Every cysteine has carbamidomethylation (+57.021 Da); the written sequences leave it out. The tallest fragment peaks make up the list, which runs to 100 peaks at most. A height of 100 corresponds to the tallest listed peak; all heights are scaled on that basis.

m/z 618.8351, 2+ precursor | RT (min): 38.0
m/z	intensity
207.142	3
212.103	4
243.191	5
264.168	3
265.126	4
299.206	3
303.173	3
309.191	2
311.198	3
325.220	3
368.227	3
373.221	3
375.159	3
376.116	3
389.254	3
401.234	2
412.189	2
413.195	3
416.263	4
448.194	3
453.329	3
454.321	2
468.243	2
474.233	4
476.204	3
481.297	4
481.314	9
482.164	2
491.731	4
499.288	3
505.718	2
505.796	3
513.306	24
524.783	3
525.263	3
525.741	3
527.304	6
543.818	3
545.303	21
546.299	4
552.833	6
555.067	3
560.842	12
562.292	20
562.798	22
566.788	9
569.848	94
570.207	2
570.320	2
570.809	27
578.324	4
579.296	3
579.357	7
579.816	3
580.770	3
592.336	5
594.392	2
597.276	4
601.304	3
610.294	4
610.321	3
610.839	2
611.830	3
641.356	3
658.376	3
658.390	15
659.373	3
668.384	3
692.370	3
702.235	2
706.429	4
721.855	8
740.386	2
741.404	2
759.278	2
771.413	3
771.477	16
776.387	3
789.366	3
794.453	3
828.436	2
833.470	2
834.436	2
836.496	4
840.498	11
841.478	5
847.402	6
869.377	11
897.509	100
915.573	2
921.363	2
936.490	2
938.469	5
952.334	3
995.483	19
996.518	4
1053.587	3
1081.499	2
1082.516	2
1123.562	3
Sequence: LKGS(ph)LLELQR
Posterior probability: 99%
Elemental formula: C51H94N15O18P
Share of listed intensity explained: 57%
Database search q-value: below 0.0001
Taxon: Homo sapiens
Observed mass: 1235.656 Da
Residues the ladder does not order: Q9-R10
Identified fragments: 303.173 y2, 416.263 y3, 545.303 y4, 658.390 y5, 771.477 y6, 938.469 y7, 995.483 y8, 562.292 y9(2+), 299.206 b3, 579.296 b5, 692.370 b6, 527.304 y4-H2O, 641.356 y5-NH3, 840.498 y7-H3PO4, 897.509 y8-H3PO4, 513.306 y9-H3PO4(2+), 368.227 b4-H3PO4, 448.194 b4-H2O, 481.314 b5-H3PO4, 594.392 b6-H3PO4, 569.848 parent-H3PO4(2+), 610.321 parent-NH3(2+), 562.798 y9(2+) 13C

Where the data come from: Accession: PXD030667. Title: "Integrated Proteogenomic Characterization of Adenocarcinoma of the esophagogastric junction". The sample was obtained from Homo sapiens. Enzyme: trypsin. Instrument | autoflex.